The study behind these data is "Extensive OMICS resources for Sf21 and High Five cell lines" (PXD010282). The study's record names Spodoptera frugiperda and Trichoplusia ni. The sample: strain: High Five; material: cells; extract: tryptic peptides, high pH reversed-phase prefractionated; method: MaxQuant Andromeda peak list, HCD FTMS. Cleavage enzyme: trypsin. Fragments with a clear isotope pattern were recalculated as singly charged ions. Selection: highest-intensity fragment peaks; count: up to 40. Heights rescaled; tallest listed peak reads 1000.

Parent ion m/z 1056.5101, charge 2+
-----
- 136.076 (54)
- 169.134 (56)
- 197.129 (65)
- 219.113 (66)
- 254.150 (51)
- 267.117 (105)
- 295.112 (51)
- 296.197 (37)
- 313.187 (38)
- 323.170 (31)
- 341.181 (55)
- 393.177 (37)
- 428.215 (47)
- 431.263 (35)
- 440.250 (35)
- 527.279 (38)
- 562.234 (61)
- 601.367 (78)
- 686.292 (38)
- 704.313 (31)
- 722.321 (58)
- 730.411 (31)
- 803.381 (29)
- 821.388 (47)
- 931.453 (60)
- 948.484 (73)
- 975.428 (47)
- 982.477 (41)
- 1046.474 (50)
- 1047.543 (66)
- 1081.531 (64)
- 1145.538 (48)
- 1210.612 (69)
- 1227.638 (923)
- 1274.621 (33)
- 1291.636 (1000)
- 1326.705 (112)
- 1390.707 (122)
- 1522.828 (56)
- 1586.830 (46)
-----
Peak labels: 136.08: Y immonium, 169.13: PV-CO internal, 197.13: PV internal, 254.15: GPV internal, 267.12: a_2, 295.11: b_2, 296.20: PVV internal, 341.18: SGPV internal, 431.26: y_4, 562.23: PM[Oxidation]VW[Dioxidation] internal, 601.37: y_6, 704.31: b_7-H2O, 722.32: b_7, 730.41: y_7, 803.38: b_8-H2O, 821.39: b_8, 931.45: y_8-NH3, 948.48: y_8, 1047.54: y_9, 1227.64: y_11-CH4SO, 1274.62: y_11-NH3, 1291.64: y_11, 1326.71: y_12-CH4SO, 1390.71: y_12, 1522.83: y_14-CH4SO, 1586.83: y_14
Putative IDs:
  YMSSGPVVPM[Oxidation]VW[Dioxidation]EGLNAVK - favoured, 75%
  YMSSGPVVP[Oxidation]MVW[Dioxidation]EGLNAVK - outside chance, 15%